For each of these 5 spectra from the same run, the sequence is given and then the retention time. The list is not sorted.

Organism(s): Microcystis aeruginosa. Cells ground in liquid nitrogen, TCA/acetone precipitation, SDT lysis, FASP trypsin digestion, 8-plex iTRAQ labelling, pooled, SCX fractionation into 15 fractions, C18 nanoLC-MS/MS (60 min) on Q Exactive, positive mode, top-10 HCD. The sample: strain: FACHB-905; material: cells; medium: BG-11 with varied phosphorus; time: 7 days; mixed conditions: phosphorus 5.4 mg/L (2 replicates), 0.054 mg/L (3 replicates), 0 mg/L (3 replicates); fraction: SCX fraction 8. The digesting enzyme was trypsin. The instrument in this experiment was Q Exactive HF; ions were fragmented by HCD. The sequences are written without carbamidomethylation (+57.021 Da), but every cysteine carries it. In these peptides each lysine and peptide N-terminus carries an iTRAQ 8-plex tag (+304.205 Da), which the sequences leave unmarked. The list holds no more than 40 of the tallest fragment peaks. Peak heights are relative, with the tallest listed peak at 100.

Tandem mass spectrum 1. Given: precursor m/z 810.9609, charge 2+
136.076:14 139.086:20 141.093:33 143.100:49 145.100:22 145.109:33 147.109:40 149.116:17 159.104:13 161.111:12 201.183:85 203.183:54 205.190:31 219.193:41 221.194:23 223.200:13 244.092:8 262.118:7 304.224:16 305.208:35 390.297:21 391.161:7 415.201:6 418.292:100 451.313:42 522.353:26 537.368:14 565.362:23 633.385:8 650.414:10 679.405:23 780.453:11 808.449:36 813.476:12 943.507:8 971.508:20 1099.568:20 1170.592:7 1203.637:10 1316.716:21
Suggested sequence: LFNEYQAK - 99%
Marked peaks:
136.076: imm. Y
390.297: a1
391.161: internal FNE
418.292: b1
451.313: y1
522.353: y2
537.368: a2
565.362: b2
633.385: y3-NH3
650.414: y3
679.405: b3
780.453: a4
808.449: b4
813.476: y4
971.508: b5
1099.568: b6
1170.592: b7
1203.637: y7
Recorded at 29.0 min

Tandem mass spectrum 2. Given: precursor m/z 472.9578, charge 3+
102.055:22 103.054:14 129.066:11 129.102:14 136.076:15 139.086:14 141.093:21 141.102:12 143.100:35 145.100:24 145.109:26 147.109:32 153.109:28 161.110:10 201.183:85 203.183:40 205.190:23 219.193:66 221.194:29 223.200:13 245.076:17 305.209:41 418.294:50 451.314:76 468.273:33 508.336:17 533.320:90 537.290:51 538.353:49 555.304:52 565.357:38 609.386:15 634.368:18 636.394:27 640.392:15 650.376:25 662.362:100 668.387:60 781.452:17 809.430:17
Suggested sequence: YSLLAGGK - 99%
Marked peaks:
136.076: imm. Y
305.209: whole tag
451.314: y1
468.273: b1
508.336: y2
537.290: b2-H2O
555.304: b2
565.357: y3
636.394: y4
640.392: a3
650.376: b3-H2O
668.387: b3
Recorded at 28.3 min

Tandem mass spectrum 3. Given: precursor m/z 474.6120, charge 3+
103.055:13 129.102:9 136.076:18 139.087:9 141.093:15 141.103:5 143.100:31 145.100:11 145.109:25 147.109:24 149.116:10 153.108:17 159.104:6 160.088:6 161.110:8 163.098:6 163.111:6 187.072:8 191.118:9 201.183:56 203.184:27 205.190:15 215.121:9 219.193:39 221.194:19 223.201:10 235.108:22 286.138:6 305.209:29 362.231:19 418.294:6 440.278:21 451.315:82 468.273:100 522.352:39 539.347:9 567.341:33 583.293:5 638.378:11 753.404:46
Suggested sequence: YVADFAK - 99%
Marked peaks:
136.076: imm. Y
187.072: internal AD
286.138: internal VAD
305.209: whole tag
440.278: a1
451.315: y1
468.273: b1
522.352: y2
539.347: a2
567.341: b2
638.378: b3
753.404: b4
Recorded at 27.8 min

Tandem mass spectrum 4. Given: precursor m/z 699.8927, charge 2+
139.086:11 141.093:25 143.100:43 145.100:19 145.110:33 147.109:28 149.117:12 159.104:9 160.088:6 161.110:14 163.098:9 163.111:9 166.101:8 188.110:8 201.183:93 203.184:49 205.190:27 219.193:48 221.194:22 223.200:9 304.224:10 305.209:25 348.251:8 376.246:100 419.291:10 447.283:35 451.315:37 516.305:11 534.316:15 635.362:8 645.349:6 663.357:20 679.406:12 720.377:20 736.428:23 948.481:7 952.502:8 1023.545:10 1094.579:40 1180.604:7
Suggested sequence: AASEGPMK - 99%
Marked peaks:
305.209: whole tag
348.251: a1
376.246: b1
419.291: a2
447.283: b2
451.315: y1
516.305: b3-H2O
534.316: b3
635.362: a4
645.349: b4-H2O
663.357: b4
679.406: y3
720.377: b5
736.428: y4
948.481: b7
952.502: y6
1023.545: y7
Recorded at 14.8 min

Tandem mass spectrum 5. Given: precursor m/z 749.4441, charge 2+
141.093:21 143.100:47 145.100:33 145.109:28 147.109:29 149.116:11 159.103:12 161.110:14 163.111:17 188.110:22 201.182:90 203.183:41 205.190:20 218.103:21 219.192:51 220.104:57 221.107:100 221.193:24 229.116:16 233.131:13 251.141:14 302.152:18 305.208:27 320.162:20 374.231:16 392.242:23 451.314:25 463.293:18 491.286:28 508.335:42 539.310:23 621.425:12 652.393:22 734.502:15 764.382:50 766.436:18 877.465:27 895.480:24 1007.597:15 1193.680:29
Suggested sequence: WSADLLGK - 99%
Marked peaks:
305.208: whole tag
451.314: y1
463.293: a1
491.286: b1
508.335: y2
621.425: y3
734.502: y4
764.382: b4
877.465: b5
1007.597: y7
Recorded at 32.8 min